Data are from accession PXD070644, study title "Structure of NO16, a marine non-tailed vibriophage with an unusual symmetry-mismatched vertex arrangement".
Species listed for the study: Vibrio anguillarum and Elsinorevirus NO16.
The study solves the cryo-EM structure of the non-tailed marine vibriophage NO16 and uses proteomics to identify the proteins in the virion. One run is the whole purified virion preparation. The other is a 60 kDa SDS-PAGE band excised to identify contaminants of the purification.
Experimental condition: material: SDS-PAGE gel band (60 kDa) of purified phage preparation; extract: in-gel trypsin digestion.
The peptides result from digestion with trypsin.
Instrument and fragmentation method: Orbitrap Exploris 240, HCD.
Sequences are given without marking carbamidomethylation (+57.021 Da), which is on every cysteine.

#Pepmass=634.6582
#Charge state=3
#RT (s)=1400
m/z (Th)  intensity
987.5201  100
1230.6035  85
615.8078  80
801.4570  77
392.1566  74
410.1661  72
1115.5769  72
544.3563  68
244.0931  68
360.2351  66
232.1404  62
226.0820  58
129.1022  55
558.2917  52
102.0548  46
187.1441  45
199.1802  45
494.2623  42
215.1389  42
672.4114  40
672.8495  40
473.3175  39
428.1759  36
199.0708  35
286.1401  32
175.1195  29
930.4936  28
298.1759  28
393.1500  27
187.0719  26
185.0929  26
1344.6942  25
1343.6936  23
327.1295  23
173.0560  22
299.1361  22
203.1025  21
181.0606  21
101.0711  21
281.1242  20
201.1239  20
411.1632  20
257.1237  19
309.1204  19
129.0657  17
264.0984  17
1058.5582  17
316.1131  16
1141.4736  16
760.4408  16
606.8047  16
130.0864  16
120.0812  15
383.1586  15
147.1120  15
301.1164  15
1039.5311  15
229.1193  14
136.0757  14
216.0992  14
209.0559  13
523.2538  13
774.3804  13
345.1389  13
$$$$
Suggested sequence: ENTTIIDGAGEEQAIKGR
Conf.: confident, 99%
Next best: -
Mods: none; Precursor error: +2.0 ppm; Matched intensity: 69%; Bonds covered: 15 of 17; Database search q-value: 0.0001; Neutral mass: 1900.953 Da; Stretches of unproven order: E1-N2, T4-I5
Marked peaks: [(175.12, "y1"), (232.14, "y2"), (360.24, "y3"), (473.32, "y4"), (544.36, "y5"), (672.41, "y6"), (801.46, "y7"), (930.49, "y8"), (987.52, "y9"), (494.26, "y9^2+"), (1058.56, "y10"), (1115.58, "y11"), (558.29, "y11^2+"), (1230.60, "y12"), (615.81, "y12^2+"), (1343.69, "y13"), (244.09, "b2"), (345.14, "b3"), (606.80, "y12-18^2+"), (226.08, "b2-18"), (327.13, "b3-18"), (428.18, "b4-18"), (102.05, "a1"), (216.10, "a2"), (129.07, "int GA"), (173.06, "int DG"), (185.09, "int TT-18"), (187.07, "int GE"), (187.14, "int TI-28"), (201.12, "int ID-28"), (203.10, "int TT"), (215.14, "int TI"), (229.12, "int ID"), (286.14, "int IDG"), (301.12, "int DGAG"), (316.11, "int GEE"), (101.07, "immonium Q"), (1344.69, "y13 isotope")]